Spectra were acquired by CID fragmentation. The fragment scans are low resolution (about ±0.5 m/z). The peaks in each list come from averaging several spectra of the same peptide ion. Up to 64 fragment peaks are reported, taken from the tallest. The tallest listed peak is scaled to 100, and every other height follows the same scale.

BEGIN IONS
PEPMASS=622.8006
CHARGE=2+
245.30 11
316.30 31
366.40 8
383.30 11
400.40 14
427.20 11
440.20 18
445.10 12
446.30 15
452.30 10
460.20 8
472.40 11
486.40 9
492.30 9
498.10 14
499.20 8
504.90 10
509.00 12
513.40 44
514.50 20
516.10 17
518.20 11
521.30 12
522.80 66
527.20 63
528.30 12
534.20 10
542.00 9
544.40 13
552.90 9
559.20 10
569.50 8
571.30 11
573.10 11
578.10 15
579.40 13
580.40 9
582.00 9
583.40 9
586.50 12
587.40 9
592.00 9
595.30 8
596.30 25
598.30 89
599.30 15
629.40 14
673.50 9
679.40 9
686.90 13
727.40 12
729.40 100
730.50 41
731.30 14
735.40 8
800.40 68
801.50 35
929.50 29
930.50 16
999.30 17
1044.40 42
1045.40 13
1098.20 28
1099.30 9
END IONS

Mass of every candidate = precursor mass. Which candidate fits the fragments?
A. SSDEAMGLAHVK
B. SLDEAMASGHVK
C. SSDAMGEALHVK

B fits best.

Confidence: 99%
Peak assignments: 316.30: b3 | 366.40: y3-NH3 | 383.30: y3 | 427.20: b4-H2O | 440.20: y4 | 445.10: b4 | 498.10: b5-H2O | 516.10: b5 | 522.80: y10²⁺ | 527.20: y5 | 528.30: y5 isotope | 579.40: y11²⁺ | 598.30: y6 | 599.30: y6 isotope | 729.40: y7 | 730.50: y7 isotope | 800.40: y8 | 801.50: y8 isotope | 929.50: y9 | 930.50: y9 isotope | 999.30: b10 | 1044.40: y10 | 1045.40: y10 isotope